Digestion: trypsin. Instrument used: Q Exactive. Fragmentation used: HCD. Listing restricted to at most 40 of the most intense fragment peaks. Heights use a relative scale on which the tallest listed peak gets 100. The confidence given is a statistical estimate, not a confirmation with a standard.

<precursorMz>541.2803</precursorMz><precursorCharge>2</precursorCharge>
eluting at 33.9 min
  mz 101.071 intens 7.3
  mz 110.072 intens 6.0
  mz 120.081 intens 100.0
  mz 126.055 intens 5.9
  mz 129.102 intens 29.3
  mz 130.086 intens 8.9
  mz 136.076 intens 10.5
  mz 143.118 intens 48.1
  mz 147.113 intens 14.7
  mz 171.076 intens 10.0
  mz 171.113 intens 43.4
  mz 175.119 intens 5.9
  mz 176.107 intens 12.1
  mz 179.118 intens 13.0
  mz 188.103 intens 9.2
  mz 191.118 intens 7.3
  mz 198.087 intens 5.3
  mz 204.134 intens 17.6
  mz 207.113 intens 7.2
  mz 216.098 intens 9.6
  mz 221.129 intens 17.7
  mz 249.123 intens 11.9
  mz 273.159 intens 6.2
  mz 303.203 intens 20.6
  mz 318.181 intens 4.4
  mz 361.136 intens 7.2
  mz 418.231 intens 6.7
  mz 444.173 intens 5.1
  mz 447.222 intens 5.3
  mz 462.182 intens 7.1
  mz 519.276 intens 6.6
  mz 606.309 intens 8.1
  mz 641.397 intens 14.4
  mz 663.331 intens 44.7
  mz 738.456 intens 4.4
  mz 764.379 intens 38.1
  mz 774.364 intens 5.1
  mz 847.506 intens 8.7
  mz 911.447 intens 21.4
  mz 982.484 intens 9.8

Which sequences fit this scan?
VAFTGSTDVGK
Probability: 99%

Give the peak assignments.
Imm-F at 120.081; a2 at 143.118; y7 at 663.331; b2 at 171.113; y8 at 764.379; y1-H2O at 129.102; y9 at 911.447; y3 at 303.203; internal FT-CO at 221.129; y2 at 204.134; y1 at 147.113; internal FT at 249.123; y10 at 982.484; y1-NH3 at 130.086; y6 at 606.309; internal GSTD at 361.136; y4 at 418.231; y5 at 519.276; y9-H2O++ at 447.222; b3 at 318.181

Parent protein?
aldehyde dehydrogenase (NAD(+)) (Q4QPQ0), residues 303 to 313 (other genes whose proteins hold it: 1).